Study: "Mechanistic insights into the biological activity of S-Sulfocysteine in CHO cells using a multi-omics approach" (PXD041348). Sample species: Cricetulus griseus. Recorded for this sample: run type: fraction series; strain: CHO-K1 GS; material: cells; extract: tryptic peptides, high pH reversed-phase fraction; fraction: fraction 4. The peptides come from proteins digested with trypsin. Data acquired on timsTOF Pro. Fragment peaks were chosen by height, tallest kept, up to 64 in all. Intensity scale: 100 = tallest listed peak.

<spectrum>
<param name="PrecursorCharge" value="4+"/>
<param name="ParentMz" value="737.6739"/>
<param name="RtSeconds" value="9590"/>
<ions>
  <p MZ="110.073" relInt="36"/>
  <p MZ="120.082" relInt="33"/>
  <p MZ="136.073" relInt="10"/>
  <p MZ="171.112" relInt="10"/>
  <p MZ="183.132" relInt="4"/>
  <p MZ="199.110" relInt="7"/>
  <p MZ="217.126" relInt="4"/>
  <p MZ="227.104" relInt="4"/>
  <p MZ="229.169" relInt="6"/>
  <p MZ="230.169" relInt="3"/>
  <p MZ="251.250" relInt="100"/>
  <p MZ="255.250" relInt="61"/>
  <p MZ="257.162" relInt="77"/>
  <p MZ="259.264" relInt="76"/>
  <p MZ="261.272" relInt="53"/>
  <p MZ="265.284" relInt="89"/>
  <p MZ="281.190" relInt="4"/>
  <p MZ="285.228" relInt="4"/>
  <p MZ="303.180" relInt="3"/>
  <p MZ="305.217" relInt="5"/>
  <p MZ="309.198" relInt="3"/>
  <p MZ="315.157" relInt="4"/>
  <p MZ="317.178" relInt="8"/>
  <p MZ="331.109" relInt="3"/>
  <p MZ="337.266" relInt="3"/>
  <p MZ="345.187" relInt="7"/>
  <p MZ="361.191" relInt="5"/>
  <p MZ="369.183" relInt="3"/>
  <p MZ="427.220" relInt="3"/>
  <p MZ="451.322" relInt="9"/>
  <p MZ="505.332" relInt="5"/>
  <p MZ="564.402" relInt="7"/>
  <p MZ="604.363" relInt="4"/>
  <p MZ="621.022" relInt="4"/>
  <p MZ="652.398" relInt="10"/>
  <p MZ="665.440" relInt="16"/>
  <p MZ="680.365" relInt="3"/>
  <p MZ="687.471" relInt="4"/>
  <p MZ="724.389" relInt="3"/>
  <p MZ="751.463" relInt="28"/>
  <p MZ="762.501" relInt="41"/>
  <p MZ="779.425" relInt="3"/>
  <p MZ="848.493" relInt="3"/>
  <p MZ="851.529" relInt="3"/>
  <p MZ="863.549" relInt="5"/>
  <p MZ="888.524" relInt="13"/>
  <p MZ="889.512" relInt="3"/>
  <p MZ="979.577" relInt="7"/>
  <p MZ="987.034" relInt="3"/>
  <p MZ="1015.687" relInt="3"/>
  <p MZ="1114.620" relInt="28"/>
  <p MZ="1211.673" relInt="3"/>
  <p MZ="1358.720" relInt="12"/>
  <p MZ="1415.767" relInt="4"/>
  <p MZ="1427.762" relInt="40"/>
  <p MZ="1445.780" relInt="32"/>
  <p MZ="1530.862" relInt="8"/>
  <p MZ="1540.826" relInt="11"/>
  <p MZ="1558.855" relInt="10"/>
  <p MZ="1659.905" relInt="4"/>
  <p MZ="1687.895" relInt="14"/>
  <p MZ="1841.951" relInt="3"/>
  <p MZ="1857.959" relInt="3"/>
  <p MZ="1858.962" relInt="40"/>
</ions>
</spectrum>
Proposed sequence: [TMTpro]-SIFVHPEPFSIENGLLTPTLK[TMTpro] 99%
Modifications: a TMTpro tag on the N-terminus and a TMTpro tag on K21; Molecular formula: C126[13C]14H221N27[15N]4O37; Monoisotopic mass: 2946.6716 Da; Mass error: -1.7 ppm; Intensity explained: 36%; Backbone bonds with an ion: 14 of 20; From protein: Long-chain-fatty-acid--CoA ligase (Acsl5, A0A8C2MK35); Protein positions: 640-660; Species: Cricetulus griseus; Precursor neutral mass: 2946.666 Da
Peak assignments: Imm-H 110.073 | Imm-F 120.082 | y1 451.322 | b2 505.332 | y2 564.402 | b3 652.398 | b4 751.463 | y4 762.501 | y5 863.549 | b5 888.524 | b7 1114.620 | b8 1211.673 | b10-H2O 1427.762 | b10 1445.780 | a11 1530.862 | b11 1558.855 | a12 1659.905 | b12 1687.895 | b14 1858.962